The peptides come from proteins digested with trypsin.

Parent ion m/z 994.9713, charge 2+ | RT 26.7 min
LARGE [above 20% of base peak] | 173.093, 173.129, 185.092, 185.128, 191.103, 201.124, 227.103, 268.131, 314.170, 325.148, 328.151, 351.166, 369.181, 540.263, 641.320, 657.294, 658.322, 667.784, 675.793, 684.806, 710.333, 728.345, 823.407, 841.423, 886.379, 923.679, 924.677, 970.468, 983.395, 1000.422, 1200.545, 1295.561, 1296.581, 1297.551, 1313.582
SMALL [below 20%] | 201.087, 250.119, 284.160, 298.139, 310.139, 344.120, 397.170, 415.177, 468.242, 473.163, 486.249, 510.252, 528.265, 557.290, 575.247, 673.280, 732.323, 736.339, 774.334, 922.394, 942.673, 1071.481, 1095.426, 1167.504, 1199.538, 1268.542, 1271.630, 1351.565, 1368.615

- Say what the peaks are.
  173.093 (y2-H2O), 185.128 (b2), 191.103 (y2), 298.139 (int(AEP)), 310.139 (int(PET-H2O)), 314.170 (b3), 328.151 (int(PET)), 344.120 (int(NDN)), 473.163 (int(ENDN)), 528.265 (int(PETSI)), 540.263 (b5), 557.290 (int(PSTTVA)), 641.320 (b6), 710.333 (b7-H2O), 728.345 (b7), 823.407 (b8-H2O), 841.423 (b8), 970.468 (b9), 1199.538 (b11), 1200.545 (b11 isotope), 1295.561 (b12-H2O), 1313.582 (b12)

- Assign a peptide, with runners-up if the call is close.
  IAEPETSIENDNPSTTVAT
Estimated probability: 99%

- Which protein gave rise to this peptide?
  WAP domain-containing protein (M3Z1Q1, Mustela putorius), residues 83 to 101.

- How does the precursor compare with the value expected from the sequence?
  Calculated m/z: 994.9684; error: +2.9 ppm.

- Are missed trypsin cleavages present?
  It has none.